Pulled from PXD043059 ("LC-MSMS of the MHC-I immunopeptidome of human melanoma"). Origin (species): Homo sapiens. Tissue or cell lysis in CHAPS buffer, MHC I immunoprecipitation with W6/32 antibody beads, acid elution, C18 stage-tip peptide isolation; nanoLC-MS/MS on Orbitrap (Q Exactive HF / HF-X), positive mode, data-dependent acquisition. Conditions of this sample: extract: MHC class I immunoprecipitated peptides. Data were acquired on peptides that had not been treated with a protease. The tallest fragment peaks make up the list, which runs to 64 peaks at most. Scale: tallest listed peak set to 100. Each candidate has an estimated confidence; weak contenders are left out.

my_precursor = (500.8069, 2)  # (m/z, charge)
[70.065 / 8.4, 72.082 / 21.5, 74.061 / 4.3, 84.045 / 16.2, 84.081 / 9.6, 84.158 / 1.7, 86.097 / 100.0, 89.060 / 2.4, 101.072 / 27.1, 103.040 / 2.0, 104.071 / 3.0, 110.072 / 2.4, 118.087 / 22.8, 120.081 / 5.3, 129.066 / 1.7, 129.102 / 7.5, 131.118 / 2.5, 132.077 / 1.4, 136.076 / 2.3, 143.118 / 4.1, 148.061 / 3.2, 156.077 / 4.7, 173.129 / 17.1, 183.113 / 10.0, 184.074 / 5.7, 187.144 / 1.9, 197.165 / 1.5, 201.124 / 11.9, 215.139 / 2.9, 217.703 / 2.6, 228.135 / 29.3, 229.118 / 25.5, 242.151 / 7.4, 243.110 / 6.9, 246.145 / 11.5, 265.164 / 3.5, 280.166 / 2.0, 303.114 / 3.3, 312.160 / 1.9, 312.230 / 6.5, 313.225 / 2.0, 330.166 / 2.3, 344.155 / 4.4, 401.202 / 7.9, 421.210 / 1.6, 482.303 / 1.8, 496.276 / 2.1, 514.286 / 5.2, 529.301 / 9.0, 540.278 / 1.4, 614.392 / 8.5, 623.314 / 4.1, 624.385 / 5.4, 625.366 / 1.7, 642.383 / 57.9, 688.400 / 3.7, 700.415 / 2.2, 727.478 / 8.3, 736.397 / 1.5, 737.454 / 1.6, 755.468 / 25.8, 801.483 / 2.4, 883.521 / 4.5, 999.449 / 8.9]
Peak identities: 118.087 = y1 +V | 246.145 = y2 +Q | 688.400 = y6 | 313.225 = b3 +KLA | 529.301 = b5 +SE | 642.383 = b6 +L | 755.468 = b7 +I | 883.521 = b8 +Q | 228.135 = y2-H2O | 229.118 = y2-NH3 | 625.366 = b6-NH3 | 737.454 = b7-H2O | 614.392 = a6 | 727.478 = a7 | 242.151 = internal IQ | 330.166 = internal SEL | 401.202 = internal LASE | 72.082 = V immonium | 84.045 = E-H2O immonium | 84.081 = K-NH3 immonium | 86.097 = L/I immonium | 101.072 = Q immonium
Ranking:
1) KLASELIQV (confident)
Mods: none | Calculated mass: 999.5964 Da | Protein: 5'-3' DNA helicase ZGRF1 (ZGRF1, Q86YA3) | Residues: 1604-1612 | Order not shown by the fragments: K1-A3, S4-E5